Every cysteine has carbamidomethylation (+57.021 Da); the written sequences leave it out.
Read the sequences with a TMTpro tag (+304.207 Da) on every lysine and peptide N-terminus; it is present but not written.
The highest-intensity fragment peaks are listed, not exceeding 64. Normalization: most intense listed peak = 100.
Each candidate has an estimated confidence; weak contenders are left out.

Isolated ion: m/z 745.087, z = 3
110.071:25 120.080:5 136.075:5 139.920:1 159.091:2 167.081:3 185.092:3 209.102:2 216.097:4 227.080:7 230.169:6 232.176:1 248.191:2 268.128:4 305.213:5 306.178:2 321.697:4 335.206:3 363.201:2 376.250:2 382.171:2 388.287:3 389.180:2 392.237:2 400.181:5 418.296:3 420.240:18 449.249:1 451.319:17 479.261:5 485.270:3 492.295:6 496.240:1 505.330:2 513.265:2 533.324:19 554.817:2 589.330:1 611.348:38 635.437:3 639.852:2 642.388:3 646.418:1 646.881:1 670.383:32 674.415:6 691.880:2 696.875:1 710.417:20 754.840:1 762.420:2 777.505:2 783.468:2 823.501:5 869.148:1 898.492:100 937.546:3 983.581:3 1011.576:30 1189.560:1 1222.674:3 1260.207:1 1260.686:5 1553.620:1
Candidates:
1) DIHLDLPSTNLVCK, 0.99
Elemental formula: C86[13C]14H167N21[15N]4O29S; Intensity explained: 80%; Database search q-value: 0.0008; Organism: Rattus norvegicus; Observed mass: 2232.239 Da; Order not fixed by the main ion series: S8-T9
Identified fragments: imm H (110.071); internal-PS-H2O (167.081); internal-PS (185.092); internal-TN (216.097); intact tag (305.213); y2²⁺ (306.178); b4²⁺ (392.237); internal-PSTN (400.181); b1 (420.240); y1 (451.319); internal-IHLD (479.261); a2 (505.330); internal-PSTNL (513.265); b2 (533.324); b7²⁺ (554.817); b8-H2O²⁺ (589.330); y2 (611.348); b9-H2O²⁺ (639.852); a3 (642.388); b3 (670.383); b10-H2O²⁺ (696.875); y3 (710.417); b11²⁺ (762.420); b4 (783.468); y4 (823.501); b5 (898.492); y5 (937.546); a6 (983.581); b6 (1011.576); y8 (1222.674)

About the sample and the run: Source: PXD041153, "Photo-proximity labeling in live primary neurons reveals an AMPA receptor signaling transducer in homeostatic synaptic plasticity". Taxon: Rattus norvegicus. Sample details: material: primary neurons. Digested with trypsin. Tandem mass spectra were obtained on Orbitrap Exploris 480. The peak lists were processed by MaxQuant, which moves fragments of known charge to their 1+ m/z.